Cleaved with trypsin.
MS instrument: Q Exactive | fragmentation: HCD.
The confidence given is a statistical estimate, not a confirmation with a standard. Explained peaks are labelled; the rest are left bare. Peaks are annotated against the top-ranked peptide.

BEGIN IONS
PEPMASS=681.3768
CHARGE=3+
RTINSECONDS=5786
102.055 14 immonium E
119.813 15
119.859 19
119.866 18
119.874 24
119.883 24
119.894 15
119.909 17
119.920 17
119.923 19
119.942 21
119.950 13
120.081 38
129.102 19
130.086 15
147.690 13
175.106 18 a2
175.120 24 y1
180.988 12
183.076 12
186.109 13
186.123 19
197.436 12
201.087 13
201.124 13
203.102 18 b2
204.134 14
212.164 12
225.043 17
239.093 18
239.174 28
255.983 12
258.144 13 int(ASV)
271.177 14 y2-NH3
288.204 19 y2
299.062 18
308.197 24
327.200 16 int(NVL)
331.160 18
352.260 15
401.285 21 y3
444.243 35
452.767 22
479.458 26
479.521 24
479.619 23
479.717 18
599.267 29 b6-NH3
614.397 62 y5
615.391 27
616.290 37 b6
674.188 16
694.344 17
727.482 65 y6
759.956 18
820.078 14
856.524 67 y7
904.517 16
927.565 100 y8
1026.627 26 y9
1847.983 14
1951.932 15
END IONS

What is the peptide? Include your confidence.
TTAENVLEASVAEINVLIR (prob. 99%)

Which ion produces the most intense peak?
The peak at m/z 927.565 is the ion y8, which here means the last 8 residues (AEINVLIR), charge 1+.

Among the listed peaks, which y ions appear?
y1, y2, y3, y5, y6, y7, y8 and y9.